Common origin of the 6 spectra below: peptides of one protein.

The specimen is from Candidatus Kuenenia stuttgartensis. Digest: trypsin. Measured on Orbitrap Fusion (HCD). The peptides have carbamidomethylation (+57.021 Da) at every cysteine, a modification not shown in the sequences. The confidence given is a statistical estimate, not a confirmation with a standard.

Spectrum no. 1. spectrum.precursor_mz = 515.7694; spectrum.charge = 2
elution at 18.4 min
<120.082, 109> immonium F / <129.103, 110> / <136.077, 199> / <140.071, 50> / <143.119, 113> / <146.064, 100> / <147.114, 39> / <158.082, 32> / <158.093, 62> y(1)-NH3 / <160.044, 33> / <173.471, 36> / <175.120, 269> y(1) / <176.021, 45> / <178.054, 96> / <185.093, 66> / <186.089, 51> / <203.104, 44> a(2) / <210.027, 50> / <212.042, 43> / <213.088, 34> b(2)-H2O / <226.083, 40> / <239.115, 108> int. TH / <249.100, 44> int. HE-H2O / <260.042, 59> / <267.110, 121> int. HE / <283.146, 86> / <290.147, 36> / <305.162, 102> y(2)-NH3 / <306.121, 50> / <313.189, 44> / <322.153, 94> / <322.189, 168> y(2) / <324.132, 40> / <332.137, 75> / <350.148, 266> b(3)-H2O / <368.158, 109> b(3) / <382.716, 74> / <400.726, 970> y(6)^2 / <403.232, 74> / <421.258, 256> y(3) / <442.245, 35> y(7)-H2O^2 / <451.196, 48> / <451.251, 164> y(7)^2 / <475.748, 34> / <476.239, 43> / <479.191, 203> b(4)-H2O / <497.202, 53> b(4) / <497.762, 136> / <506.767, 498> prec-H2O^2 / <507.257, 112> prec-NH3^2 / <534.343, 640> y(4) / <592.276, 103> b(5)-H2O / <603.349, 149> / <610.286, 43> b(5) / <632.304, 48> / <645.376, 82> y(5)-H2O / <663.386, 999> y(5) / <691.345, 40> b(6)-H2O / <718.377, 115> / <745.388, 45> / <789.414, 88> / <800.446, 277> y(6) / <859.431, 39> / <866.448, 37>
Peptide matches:
* ETHELVFR [very high, 99%]

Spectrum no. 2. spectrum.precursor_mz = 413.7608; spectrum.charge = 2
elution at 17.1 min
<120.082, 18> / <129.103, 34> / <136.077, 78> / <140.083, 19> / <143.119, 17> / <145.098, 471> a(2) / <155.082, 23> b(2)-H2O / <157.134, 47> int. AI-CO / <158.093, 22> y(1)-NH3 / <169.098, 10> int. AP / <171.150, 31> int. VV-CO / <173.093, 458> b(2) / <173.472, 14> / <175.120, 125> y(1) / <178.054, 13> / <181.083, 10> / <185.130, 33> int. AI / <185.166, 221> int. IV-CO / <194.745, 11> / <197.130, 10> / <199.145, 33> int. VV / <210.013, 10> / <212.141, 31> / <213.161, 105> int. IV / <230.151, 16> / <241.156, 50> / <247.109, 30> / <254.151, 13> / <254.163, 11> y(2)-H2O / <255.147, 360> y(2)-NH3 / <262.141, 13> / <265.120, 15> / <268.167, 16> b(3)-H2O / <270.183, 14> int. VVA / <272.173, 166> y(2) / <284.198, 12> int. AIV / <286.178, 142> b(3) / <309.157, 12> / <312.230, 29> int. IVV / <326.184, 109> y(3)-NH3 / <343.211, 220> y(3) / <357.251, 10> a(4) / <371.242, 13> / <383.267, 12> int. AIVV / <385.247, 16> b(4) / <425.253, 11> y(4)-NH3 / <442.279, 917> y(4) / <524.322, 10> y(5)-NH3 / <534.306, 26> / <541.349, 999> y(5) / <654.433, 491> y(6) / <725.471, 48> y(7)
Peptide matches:
* TAIVVAPR [very high, 99%]

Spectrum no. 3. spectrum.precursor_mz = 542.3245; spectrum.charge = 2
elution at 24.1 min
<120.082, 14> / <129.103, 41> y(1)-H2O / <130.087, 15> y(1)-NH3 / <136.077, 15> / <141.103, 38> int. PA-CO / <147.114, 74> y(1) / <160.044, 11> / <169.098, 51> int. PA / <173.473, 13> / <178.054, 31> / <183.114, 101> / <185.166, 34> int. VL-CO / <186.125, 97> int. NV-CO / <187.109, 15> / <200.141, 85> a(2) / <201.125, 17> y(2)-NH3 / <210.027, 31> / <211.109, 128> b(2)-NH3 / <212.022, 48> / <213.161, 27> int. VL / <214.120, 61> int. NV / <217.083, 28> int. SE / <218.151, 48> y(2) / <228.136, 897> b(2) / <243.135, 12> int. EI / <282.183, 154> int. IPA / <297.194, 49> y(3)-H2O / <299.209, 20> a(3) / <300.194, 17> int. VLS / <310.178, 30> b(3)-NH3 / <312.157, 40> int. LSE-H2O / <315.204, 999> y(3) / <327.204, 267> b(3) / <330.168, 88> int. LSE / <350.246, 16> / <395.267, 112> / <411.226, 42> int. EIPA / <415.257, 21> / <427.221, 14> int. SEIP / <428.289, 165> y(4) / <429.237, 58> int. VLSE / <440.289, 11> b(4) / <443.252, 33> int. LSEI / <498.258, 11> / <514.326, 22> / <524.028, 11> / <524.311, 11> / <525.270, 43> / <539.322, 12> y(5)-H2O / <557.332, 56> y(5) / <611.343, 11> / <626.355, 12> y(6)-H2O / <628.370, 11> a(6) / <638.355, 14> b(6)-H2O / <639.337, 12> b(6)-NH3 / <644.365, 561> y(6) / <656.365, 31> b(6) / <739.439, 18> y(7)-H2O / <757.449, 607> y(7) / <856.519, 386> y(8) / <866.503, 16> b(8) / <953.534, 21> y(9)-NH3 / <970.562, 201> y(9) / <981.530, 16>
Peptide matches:
* INVLSEIPAK [very high, 99%]

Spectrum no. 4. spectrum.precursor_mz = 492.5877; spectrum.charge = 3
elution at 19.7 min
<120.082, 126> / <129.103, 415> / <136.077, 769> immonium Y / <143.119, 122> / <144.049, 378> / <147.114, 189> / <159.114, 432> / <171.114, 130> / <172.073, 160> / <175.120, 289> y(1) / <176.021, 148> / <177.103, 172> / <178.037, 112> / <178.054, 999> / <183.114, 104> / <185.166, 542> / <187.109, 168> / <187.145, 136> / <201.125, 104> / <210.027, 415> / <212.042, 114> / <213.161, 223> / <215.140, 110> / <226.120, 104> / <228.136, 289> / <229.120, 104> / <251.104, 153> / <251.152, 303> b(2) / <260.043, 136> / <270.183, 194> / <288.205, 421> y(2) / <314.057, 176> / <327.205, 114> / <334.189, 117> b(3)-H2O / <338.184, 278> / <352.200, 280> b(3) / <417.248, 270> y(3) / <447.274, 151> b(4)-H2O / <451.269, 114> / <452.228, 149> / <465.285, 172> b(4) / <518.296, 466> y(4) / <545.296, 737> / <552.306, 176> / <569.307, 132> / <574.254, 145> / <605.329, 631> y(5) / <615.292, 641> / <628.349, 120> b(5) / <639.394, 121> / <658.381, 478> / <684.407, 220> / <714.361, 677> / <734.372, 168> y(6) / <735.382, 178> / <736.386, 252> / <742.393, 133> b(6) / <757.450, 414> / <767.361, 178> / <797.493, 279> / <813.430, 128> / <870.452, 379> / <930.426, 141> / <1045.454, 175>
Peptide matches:
* LHTLYNESTEIR [very high, 99%]

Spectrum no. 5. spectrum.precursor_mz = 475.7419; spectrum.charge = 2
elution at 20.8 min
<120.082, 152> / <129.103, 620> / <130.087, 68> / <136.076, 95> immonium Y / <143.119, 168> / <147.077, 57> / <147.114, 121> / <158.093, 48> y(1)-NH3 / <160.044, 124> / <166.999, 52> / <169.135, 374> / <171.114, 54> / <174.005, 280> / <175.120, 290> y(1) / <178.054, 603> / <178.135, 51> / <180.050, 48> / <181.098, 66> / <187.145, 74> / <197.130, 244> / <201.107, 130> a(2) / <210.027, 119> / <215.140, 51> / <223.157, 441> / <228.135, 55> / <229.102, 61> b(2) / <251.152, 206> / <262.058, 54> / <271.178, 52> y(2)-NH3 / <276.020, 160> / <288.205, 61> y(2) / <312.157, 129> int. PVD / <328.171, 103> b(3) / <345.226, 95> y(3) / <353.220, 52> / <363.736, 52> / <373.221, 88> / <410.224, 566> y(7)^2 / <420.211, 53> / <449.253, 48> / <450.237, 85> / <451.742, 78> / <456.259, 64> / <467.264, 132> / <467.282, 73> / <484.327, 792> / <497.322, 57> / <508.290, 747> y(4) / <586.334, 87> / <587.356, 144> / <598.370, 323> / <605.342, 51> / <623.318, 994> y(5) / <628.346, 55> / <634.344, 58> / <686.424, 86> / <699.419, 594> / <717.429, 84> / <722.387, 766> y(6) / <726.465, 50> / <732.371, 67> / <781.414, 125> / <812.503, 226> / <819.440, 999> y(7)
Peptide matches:
* MPVDYGLR [very high, 99%]

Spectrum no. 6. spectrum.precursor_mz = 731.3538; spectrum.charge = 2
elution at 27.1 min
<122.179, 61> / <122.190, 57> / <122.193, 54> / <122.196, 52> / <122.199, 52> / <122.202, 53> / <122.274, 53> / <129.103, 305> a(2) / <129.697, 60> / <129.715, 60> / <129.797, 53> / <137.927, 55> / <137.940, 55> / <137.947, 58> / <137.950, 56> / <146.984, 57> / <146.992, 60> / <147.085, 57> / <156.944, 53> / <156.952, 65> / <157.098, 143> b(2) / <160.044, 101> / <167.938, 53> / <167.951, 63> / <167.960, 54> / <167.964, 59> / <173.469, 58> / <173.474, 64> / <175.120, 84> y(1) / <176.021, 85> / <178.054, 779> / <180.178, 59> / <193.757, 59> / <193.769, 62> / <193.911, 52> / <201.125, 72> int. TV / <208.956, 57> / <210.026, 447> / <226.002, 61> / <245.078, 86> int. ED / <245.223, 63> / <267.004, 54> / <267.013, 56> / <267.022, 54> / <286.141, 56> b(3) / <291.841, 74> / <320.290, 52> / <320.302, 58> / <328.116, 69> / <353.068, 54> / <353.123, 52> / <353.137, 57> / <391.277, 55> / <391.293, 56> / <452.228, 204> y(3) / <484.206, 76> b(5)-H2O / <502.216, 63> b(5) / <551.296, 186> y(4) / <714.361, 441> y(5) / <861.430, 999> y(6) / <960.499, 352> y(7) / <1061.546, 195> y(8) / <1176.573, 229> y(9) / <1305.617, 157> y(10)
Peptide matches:
* GVEDTVFYVYNR [very high, 99%]

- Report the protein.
  Malto-oligosyltrehalose synthase (treY, Q1Q1C4, Kuenenia stuttgartiensis).

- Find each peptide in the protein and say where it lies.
  LHTLYNESTEIR (245-256), ETHELVFR (324-331), GVEDTVFYVYNR (604-615), INVLSEIPAK (669-678), MPVDYGLR (833-840), TAIVVAPR (920-927).

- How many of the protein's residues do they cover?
  58 of the 1000 residues, or 6%.